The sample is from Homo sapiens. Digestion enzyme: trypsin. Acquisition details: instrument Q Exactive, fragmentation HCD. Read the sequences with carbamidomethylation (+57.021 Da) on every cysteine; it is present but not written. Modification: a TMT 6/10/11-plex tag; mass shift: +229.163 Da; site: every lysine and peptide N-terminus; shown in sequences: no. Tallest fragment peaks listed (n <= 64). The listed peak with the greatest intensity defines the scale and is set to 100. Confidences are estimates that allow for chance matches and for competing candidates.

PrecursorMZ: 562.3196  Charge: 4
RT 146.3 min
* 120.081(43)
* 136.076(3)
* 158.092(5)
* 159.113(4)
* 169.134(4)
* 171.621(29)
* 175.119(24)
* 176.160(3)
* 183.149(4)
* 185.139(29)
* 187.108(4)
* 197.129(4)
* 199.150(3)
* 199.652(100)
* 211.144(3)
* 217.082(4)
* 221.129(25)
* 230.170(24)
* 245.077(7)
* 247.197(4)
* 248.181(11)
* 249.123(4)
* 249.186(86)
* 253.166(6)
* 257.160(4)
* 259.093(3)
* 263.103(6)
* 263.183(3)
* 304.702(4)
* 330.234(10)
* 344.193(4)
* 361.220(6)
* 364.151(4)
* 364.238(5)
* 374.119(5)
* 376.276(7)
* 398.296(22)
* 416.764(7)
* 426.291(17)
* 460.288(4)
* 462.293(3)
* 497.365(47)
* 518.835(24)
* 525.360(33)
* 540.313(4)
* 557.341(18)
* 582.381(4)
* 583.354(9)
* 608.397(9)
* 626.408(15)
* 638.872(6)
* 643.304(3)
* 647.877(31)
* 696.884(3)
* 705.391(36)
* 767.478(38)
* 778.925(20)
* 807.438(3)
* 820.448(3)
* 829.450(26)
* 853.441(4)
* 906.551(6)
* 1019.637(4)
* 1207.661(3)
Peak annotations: y1 +R 175.119, y3 +SV 361.220, y4 +V 460.288, y5 +P 557.341, y7 +PL 767.478, y8^2 +R 462.293, y9^2 +L 518.835, y10^2 +E 583.354, y11^2 +E 647.877, y12^2 +D 705.391, y13^2 +F 778.925, y14^2 +T 829.450, y1-NH3 158.092, y2-NH3 257.160, y3-NH3 344.193, y5-NH3 540.313, y8-NH3 906.551, y9-NH3 1019.637, y11-H2O^2 638.872, y12-NH3^2 696.884, y14-H2O^2 820.448, b2-CH4SO 426.291, b3-CH4SO 525.360, b4-CH4SO 626.408, internal TFD 364.151, internal DEE 374.119, imm. F 120.081, intact tag 230.170
Proposed peptide: M(ox)LVTFDEELRPLPVSVR [probable, 90%]
PTMs: oxidation on M1
Monoisotopic mass: 2245.2343 Da
Cleavages seen: 12 of 16
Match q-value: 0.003
Protein's organism: Homo sapiens
Measured neutral mass: 2245.249 Da
Order not shown by the fragments: M1-V3, P11-L12, S15-V16